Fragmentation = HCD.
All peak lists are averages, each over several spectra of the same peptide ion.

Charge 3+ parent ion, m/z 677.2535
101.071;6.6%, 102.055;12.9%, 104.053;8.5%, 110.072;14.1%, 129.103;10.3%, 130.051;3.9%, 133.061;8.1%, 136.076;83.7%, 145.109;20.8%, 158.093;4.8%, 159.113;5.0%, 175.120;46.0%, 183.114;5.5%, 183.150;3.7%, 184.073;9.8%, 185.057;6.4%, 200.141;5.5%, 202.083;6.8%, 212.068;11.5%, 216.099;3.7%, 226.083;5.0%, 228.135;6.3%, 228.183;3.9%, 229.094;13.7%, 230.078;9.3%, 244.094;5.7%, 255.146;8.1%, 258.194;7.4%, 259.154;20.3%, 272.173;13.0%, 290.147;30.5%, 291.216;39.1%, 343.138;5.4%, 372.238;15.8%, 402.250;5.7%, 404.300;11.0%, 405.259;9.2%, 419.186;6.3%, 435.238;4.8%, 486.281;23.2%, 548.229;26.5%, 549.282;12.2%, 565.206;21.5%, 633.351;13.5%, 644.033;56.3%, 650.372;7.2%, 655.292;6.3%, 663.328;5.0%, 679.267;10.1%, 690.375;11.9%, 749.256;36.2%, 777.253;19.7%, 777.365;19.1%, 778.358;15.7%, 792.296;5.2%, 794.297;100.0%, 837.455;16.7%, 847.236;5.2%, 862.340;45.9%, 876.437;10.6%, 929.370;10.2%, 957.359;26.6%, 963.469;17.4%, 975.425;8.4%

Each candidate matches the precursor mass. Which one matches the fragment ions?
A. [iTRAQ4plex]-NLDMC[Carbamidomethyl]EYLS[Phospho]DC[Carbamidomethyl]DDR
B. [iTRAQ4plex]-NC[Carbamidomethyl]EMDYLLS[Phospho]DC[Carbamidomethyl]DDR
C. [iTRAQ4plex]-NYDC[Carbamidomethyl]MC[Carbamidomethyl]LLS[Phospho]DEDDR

B, that is, [iTRAQ4plex]-NC[Carbamidomethyl]EMDYLLS[Phospho]DC[Carbamidomethyl]DDR.

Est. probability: 99%
Ions assigned:
794.30: b5
136.08: immonium Y
175.12: y1
862.34: y7-H3PO4
749.26: y6-H3PO4
290.15: y2
957.36: b6
548.23: b3
565.21: y4
145.11: whole tag
259.15: b1
102.06: immonium E
929.37: a6
679.27: b4
104.05: immonium M
975.43: y8-H3PO4
419.19: b2
847.24: y6
158.09: y1-NH3